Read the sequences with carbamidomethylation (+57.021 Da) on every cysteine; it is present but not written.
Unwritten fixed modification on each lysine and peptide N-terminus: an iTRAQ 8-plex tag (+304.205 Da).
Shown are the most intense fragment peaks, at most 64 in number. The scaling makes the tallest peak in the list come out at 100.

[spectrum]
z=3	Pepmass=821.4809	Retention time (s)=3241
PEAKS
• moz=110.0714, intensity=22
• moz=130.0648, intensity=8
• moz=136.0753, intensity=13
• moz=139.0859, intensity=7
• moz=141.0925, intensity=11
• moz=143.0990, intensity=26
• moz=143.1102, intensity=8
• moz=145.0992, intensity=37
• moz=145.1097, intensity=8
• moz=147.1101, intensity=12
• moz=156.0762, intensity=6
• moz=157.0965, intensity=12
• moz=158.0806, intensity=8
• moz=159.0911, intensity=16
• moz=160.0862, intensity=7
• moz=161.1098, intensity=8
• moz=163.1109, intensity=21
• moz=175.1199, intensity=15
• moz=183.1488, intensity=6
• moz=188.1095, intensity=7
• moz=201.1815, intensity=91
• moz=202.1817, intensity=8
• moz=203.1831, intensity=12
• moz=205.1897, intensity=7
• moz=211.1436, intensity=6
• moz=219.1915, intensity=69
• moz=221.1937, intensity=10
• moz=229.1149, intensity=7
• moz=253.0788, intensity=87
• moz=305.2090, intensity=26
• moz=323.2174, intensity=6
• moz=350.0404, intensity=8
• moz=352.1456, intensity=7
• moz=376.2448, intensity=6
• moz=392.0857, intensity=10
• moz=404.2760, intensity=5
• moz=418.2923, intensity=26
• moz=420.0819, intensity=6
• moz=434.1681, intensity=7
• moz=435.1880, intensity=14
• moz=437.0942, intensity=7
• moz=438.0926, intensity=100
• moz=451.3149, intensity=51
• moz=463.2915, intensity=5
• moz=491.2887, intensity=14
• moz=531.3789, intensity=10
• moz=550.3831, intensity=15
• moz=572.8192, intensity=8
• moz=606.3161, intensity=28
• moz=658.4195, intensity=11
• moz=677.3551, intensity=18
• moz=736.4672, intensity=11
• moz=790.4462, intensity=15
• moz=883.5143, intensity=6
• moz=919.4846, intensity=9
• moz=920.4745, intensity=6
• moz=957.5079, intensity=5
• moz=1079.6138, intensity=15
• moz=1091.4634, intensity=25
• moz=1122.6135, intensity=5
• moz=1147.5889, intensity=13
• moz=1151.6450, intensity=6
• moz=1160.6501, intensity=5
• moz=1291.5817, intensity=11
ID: WN[Deamidated]AIELDKFWVK (0.99)
Chemical formula: C97[13C]21H180N25[15N]3O28 | Calculated mass: 2461.4137 Da | Error: +2.9 ppm | Matched intensity: 22% | Precursor neutral mass: 2461.421 Da | Order taken from the database: L6-D7, K8-F9
Interpreted peaks: 159.09 imm. W, 305.21 cleaved tag, 451.31 y1, 463.29 a1, 491.29 b1, 550.38 y2, 606.32 b2, 658.42 y5^2, 677.36 b3, 736.47 y3, 790.45 b4, 919.48 b5, 1147.59 b7

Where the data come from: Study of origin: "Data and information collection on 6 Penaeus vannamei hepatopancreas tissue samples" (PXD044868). The origin of the sample is Penaeus vannamei. Sample conditions: material: hepatopancreas; treatment: white spot syndrome virus infection; time: 12 h post infection. Protease for the digest: trypsin. The spectra were recorded on Q Exactive HF.